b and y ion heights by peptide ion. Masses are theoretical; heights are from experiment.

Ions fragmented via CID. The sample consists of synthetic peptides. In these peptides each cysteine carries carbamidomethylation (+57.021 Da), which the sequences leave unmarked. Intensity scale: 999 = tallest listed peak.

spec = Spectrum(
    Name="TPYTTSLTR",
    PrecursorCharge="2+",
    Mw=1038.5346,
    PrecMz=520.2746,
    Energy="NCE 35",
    m_z=np.array([175.119,199.108,276.167,289.169,362.171,421.224,463.219,469.751,476.283,564.266,577.330,651.298,678.378,764.383,841.441,865.430,938.494]),
    y=np.array([157,164,115,97,170,235,867,999,475,54,669,39,895,31,578,69,37]),
    annotation=["y1","b2","y2","y5^2+","b3","y7^2+","b4","y8^2+","y4","b5","y5","b6","y6","b7","y7","b8","y8"]
)

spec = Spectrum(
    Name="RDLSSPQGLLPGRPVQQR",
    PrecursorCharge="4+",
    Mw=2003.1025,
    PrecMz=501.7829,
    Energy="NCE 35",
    m_z=np.array([175.119,193.113,216.122,261.824,272.135,280.145,303.178,313.182,314.182,328.672,350.877,385.219,388.572,392.701,407.579,420.744,421.212,431.236,450.265,459.925,469.270,472.251,477.754,482.616,492.276,511.627,525.812,530.305,534.296,540.637,559.283,567.985,578.332,582.354,582.822,610.865,611.333,616.674,627.357,656.336,674.894,689.383,723.420,737.910,783.458,784.395,787.444,810.452,840.480,841.416,866.995,937.533,954.500,1050.617,1067.584,1164.637]),
    y=np.array([2,1,2,2,1,1,2,62,4,4,25,9,15,48,12,9,54,5,3,36,999,16,232,315,23,21,255,3,759,1,111,4,2,63,63,275,275,8,7,4,21,6,7,1,1,11,1,1,1,15,1,3,38,2,7,1]),
    annotation=["y1","b3^2+","y3^2+","y6^3+","b2","b5^2+","y2","y8^3+","y5^2+","b6^2+","y9^3+","b3","y10^3+","b7^2+","y11^3+","y7^2+","b8^2+","y3","y12^3+","b13^3+","y8^2+","b4","b9^2+","y13^3+","b14^3+","y14^3+","y9^2+","y4","b10^2+","y15^3+","b5","b16^3+","y16^3+","y10^2+","b11^2+","y11^2+","b12^2+","y17^3+","y5","b6","y12^2+","b13^2+","y13^2+","b14^2+","y6","b7","b15^2+","y15^2+","y7","b8","y16^2+","y8","b9","y9","b10","b11"]
)

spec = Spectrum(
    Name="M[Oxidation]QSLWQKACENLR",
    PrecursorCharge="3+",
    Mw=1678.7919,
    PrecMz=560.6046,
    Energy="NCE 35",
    m_z=np.array([175.119,266.148,276.101,288.203,346.163,363.133,381.682,402.246,445.729,476.217,509.759,531.289,575.263,602.798,639.784,659.340,662.297,691.319,696.805,702.856,753.347,762.356,766.886,790.355,890.451,918.450,989.487,1018.510]),
    y=np.array([23,8,125,15,41,48,31,67,127,53,170,107,22,412,10,300,53,125,15,999,10,124,66,40,31,11,10,4]),
    annotation=["y1","y4^2+","b2","y2","y5^2+","b3","y6^2+","y3","y7^2+","b4","y8^2+","y4","b9^2+","y9^2+","b10^2+","y10^2+","b5","y5","b11^2+","y11^2+","b12^2+","y6","y12^2+","b6","y7","b7","b8","y8"]
)

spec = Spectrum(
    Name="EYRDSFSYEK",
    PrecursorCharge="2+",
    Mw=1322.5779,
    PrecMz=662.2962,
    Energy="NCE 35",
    m_z=np.array([276.155,293.113,326.140,337.163,438.193,439.219,443.190,449.214,516.243,524.722,526.251,564.241,589.243,597.775,651.273,673.319,760.351,798.342,875.378,885.374,1031.479,1048.437,1177.480,1194.543]),
    y=np.array([50,11,1,1,1,47,4,27,15,3,73,99,40,999,10,21,130,65,53,112,42,204,282,6]),
    annotation=["y2","b2","b5^2+","y5^2+","y7^2+","y3","b7^2+","b3","y8^2+","b8^2+","y4","b4","b9^2+","y9^2+","b5","y5","y6","b6","y7","b7","y8","b8","b9","y9"]
)

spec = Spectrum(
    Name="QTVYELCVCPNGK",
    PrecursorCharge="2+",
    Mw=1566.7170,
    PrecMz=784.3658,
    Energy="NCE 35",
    m_z=np.array([230.114,318.177,329.182,415.230,474.225,492.245,538.747,575.261,620.278,621.288,669.813,674.329,720.336,734.372,834.360,894.403,947.444,993.471,1076.486,1153.502,1239.550,1250.554,1338.618,1364.597,1421.619,1439.666]),
    y=np.array([53,46,107,585,119,52,18,953,145,134,82,358,329,189,999,65,569,285,391,295,437,9,227,37,52,30]),
    annotation=["b2","y3","b3","y4","y8^2+","b4","y9^2+","y5","y10^2+","b5","y11^2+","y6","y12^2+","b6","y7","b7","y8","b8","y9","b9","y10","b10","y11","b11","b12","y12"]
)

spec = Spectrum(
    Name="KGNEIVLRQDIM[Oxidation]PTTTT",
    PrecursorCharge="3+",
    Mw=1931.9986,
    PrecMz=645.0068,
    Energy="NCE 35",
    m_z=np.array([215.108,221.113,300.167,321.184,322.161,423.209,429.209,455.777,519.806,520.261,542.293,577.320,590.287,667.297,696.364,707.380,752.906,754.446,755.906,780.381,806.430,817.427,856.954,874.448,895.408,902.959,907.477,910.547,1023.466,1038.605,1153.632,1266.716,1292.651,1413.752]),
    y=np.array([1,38,3,1,18,4,2,17,6,323,5,39,43,55,2,999,2,3,16,6,316,2,717,1,6,3,875,1,5,1,2,1,1,1]),
    annotation=["b4^2+","y2","b3","b6^2+","y3","y4","b4","b8^2+","b9^2+","y5","b5","b10^2+","y10^2+","y6","y12^2+","b12^2+","y13^2+","b7","b13^2+","y7","b14^2+","y14^2+","b15^2+","y15^2+","y8","y16^2+","b16^2+","b8","y9","b9","b10","b11","y11","b12"]
)

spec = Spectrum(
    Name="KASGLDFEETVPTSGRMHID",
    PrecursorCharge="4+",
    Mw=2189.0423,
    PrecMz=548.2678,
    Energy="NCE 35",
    m_z=np.array([200.139,224.448,229.142,243.455,247.129,258.118,272.466,286.656,287.171,306.148,336.168,338.499,344.193,360.190,364.679,371.522,384.188,405.205,424.711,448.219,457.277,458.719,489.232,491.233,507.245,515.228,539.756,556.779,559.281,572.304,578.598,589.290,602.961,607.303,635.300,664.311,671.825,686.342,687.990,688.341,719.372,728.351,731.857,736.346,760.367,809.880,815.383,838.418,848.415,867.394,916.431,952.446,972.468,977.457,1013.483,1029.010,1031.481,1078.505,1177.573,1213.599,1274.626]),
    y=np.array([4,1,2,2,6,3,16,4,5,1,1,34,5,24,4,9,3,12,64,28,39,24,85,42,999,28,363,54,3,114,17,160,6,233,7,34,280,41,18,18,65,30,6,59,3,12,4,1,30,3,2,1,1,9,6,1,15,9,2,1,1]),
    annotation=["b2","y5^3+","b5^2+","y6^3+","y2","y4^2+","y7^3+","b6^2+","b3","y8^3+","y5^2+","y9^3+","b4","b7^2+","y6^2+","y10^3+","y3","y11^3+","b8^2+","y12^3+","b5","y8^2+","b9^2+","y13^3+","y9^2+","y4","b10^2+","y10^2+","b16^3+","b6","y15^3+","b11^2+","b17^3+","y11^2+","y17^3+","y18^3+","y12^2+","b19^3+","y19^3+","b13^2+","b7","y6","b14^2+","y13^2+","b15^2+","y14^2+","y7","b16^2+","b8","y15^2+","y8","y17^2+","b18^2+","b9","y9","b19^2+","y19^2+","b10","b11","y11","b12"]
)

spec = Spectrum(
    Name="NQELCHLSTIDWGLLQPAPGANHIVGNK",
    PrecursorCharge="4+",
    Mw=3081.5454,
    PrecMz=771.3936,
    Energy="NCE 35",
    m_z=np.array([243.109,261.149,261.156,284.828,318.177,334.198,372.151,391.219,391.666,392.216,417.246,448.208,455.249,472.597,485.235,491.724,503.775,510.291,529.298,530.330,539.294,542.248,587.820,591.325,598.790,645.266,651.849,656.304,667.362,667.389,708.391,730.055,749.343,764.933,777.854,781.432,782.325,793.444,813.436,834.396,851.748,852.469,866.780,886.484,889.443,890.938,895.409,909.490,922.466,941.473,943.997,947.489,954.967,979.487,982.441,1000.539,1003.494,1006.543,1077.580,1083.489,1087.539,1094.579,1116.049,1174.633,1196.573,1208.589,1299.666,1311.600,1333.661,1383.195,1497.679,1554.701]),
    y=np.array([21,18,18,3,16,3,26,6,6,6,30,26,16,49,18,34,220,24,24,20,58,46,999,74,55,32,385,180,35,35,528,48,359,22,23,15,36,675,25,203,8,19,47,263,43,315,23,36,24,42,397,172,206,33,55,44,20,144,19,47,7,8,3,99,99,2,9,66,7,2,10,9]),
    annotation=["b2","y7^3+","y2","y8^3+","y3","y6^2+","b3","y7^2+","b6^2+","y12^3+","y4","b7^2+","y9^2+","y14^3+","b4","b8^2+","y10^2+","y15^3+","y16^3+","y5","y11^2+","b9^2+","y12^2+","y17^3+","b10^2+","b5","y13^2+","b11^2+","y19^3+","y6","y14^2+","y21^3+","b12^2+","y15^2+","b13^2+","y7","b6","y16^2+","y23^3+","b14^2+","b23^3+","y8","y24^3+","y17^2+","b24^3+","b15^2+","b7","y9","b25^3+","b26^3+","y18^2+","y26^3+","b16^2+","b27^3+","b8","y19^2+","b17^2+","y10","y11","b9","b19^2+","y21^2+","b20^2+","y12","b10","b22^2+","y24^2+","b11","b24^2+","b25^2+","b12","b13"]
)

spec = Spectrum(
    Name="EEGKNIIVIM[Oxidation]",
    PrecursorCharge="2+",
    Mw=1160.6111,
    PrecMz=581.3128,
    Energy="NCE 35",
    m_z=np.array([166.053,259.092,279.137,316.114,378.206,442.248,444.209,452.270,491.290,498.790,516.792,558.252,604.374,671.336,718.417,784.420,846.512,883.488,903.533,996.572]),
    y=np.array([133,20,999,1,801,36,6,6,280,67,3,7,21,120,21,361,5,466,84,392]),
    annotation=["y1","b2","y2","b3","y3","b8^2+","b4","y8^2+","y4","b9^2+","y9^2+","b5","y5","b6","y6","b7","y7","b8","y8","b9"]
)